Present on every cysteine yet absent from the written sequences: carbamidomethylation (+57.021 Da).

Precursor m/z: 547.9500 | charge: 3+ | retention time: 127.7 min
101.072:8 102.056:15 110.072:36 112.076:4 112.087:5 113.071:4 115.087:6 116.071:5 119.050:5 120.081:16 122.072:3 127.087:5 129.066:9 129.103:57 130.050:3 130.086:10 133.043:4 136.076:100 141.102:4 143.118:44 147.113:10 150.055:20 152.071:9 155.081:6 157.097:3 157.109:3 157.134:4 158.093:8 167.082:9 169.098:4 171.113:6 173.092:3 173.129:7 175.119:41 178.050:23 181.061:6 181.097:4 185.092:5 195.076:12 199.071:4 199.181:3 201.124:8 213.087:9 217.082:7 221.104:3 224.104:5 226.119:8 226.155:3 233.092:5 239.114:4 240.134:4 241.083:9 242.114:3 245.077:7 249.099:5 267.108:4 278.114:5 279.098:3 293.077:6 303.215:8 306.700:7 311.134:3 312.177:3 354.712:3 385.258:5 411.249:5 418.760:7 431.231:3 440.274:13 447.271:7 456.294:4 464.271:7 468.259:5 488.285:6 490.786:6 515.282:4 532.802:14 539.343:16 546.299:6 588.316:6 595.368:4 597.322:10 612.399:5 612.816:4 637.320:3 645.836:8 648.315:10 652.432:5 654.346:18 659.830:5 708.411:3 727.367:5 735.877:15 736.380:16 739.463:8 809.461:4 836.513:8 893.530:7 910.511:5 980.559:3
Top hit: GLYNEHTVDRAPLR at M+1
Probability correct: 80%
Alternatives: GLYN[Deamidated]EHTVDRAPLR (10%)
From protein: RNA demethylase ALKBH5 (ALKBH5, Q6P6C2)
Residues: 117-130
What each peak is under the best match: 175.119 y1 | 385.258 y3 | 456.294 y4 | 612.399 y5 | 306.700 y5++ | 464.271 y8++ | 532.802 y9++ | 597.322 y10++ | 654.346 y11++ | 735.877 y12++ | 171.113 b2 | 157.109 y1-H2O | 158.093 y1-NH3 | 595.368 y5-NH3 | 809.461 y7-NH3 | 910.511 y8-NH3 | 588.316 y10-H2O++ | 645.836 y11-NH3++ | 727.367 y12-NH3++ | 143.118 a2 | 102.056 immonium E | 110.072 immonium H | 112.087 immonium R-NH3 | 136.076 immonium Y | 736.380 y12++ isotope

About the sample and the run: The specimen is from Homo sapiens. Experimental condition: material: peripheral blood mononuclear cells; treatment: inflammatory stimulation; extract: nuclear proteins; method: Q Exactive LC-MS/MS. Digested with trypsin. The data were collected using HCD fragmentation.